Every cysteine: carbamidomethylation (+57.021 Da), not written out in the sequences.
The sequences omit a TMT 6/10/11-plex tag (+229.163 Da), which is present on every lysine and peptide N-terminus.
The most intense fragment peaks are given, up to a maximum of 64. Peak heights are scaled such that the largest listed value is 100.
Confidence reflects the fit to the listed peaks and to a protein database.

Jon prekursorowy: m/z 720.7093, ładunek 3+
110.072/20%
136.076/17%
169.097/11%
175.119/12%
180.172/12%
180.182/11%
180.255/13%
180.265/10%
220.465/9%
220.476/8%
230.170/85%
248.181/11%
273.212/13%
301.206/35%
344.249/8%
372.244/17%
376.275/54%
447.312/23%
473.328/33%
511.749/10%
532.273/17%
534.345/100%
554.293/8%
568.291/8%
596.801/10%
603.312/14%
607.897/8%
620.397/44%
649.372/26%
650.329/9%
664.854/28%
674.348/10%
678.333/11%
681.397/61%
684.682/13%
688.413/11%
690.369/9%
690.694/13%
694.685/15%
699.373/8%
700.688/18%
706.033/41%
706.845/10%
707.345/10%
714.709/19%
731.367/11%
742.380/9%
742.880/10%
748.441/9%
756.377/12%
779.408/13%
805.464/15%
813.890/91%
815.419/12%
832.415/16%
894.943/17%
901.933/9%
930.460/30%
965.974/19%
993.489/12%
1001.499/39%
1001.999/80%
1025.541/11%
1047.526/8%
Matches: not identified

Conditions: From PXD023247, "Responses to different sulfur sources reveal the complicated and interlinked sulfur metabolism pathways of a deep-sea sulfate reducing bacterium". The sample analysed here came from Oceanidesulfovibrio marinus. Sample details: run type: fraction series; strain: CS1; material: cells. The protease used was trypsin. Fragmentation by HCD; spectra measured on Q Exactive Plus.